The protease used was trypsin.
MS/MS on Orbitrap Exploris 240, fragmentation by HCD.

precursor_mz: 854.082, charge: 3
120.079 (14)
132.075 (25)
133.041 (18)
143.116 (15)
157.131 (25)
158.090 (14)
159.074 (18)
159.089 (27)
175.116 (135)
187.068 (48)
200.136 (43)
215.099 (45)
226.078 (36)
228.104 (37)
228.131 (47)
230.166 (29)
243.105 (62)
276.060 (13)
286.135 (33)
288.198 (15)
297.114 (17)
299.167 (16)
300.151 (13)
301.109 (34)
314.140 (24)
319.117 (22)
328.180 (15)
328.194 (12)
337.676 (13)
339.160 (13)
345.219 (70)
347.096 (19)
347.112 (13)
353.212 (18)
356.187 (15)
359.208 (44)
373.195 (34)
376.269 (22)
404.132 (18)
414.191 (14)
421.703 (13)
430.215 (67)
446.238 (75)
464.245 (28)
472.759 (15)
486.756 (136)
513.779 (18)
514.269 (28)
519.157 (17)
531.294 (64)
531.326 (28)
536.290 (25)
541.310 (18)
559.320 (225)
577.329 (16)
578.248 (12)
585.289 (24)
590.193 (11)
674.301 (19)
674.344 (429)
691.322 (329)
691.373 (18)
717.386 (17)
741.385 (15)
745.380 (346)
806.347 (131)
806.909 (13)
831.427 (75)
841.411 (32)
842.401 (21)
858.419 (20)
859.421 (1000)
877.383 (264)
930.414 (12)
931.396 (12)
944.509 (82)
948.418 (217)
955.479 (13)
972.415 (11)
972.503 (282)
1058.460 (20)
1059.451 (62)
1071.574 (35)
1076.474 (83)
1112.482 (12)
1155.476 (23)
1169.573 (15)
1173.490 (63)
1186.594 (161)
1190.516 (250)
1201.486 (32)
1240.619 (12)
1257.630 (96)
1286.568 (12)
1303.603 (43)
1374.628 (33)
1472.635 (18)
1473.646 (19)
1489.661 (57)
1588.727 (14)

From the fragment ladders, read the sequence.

A precursor at m/z 854.082 with charge 3+ means a neutral mass of 2559.224 Da.

y ions read from the C-terminal end; the starting point is water plus a proton (19.018):
y1 175.116: +156.098 = R
y2 288.198: +113.082 = L/I
y3 345.219: +57.021 = G
y4 531.294: +186.075 = W
y5 691.322: +160.028 = C(+57.02)
y6 806.347: +115.025 = D
y7 877.383: +71.036 = A
y8 948.418: +71.035 = A
y9 1076.474: +128.056 = Q
y10 1190.516: +114.042 = N
y11 1303.603: +113.087 = L/I
y12 1374.628: +71.025 = A
y13 1489.661: +115.033 = D
y14 1588.727: +99.066 = V
MH+ exceeds the last y ion by 971.50, corresponding to a stretch that the mass alone does not identify

For the b series, read from the N-terminus and start from a proton (1.007):
b1 359.208: +358.201 = E with the terminal +229.16
b2 446.238: +87.030 = S
b3 559.320: +113.082 = L/I
b4 674.344: +115.024 = possibly D
b5 745.380: +71.036 = A
b6 859.421: +114.041 = N
b7 972.503: +113.082 = L/I
b8 1071.574: +99.071 = V
b9 1186.594: +115.020 = D
b10 1257.630: +71.036 = A

Reading, N- to C-terminus: (+229.16)-ESL{115.024}ANLVDALNQAADC(+57.02)WGLR (unresolved stretches are given as masses). Mass does not tell L from I, so L stands for either.

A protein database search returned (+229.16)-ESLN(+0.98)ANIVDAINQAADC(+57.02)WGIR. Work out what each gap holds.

115.024 Da is N(+0.98), whose residues add up to 115.027.
The whole peptide comes to 2559.259 Da, against 2559.224 measured.

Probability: 99%
Labelled peaks:
133.041 immonium C(cam)
158.090 y1-NH3
159.074 internal N(+0.98)A-CO
159.089 immonium W
175.116 y1
187.068 internal N(+0.98)A
200.136 internal NI-CO
215.099 internal VD
228.131 internal NI
230.166 whole tag
243.105 internal NQ
276.060 internal DC(+57.02)
286.135 internal VDA
288.198 y2
299.167 internal ANI
300.151 internal LN(+0.98)A
301.109 internal N(+0.98)AN
314.140 internal NQA
319.117 internal C(+57.02)W-CO
328.180 internal IVD
328.194 y3-NH3
345.219 y3
347.096 internal ADC(+57.02)
347.112 internal C(+57.02)W
356.187 internal INQ
359.208 b1
404.132 internal C(+57.02)WG
414.191 internal LN(+0.98)AN
446.238 b2
514.269 y4-NH3
519.157 internal DC(+57.02)WG
531.294 y4
531.326 a3
541.310 b3-H2O
559.320 b3
674.301 y5-NH3
674.344 b4
691.322 y5
717.386 a5
745.380 b5
806.347 y6
831.427 a6
841.411 b6-H2O
842.401 b6-NH3
859.421 b6
877.383 y7
930.414 y8-H2O
931.396 y8-NH3
944.509 a7
948.418 y8
955.479 b7-NH3
972.503 b7
1058.460 y9-H2O
1059.451 y9-NH3
1071.574 b8
1076.474 y9
1169.573 b9-NH3
1173.490 y10-NH3
1186.594 b9
1190.516 y10
1257.630 b10
1286.568 y11-NH3
1303.603 y11
1374.628 y12
1472.635 y13-NH3
1473.646 y13-NH3 13C
1489.661 y13
1588.727 y14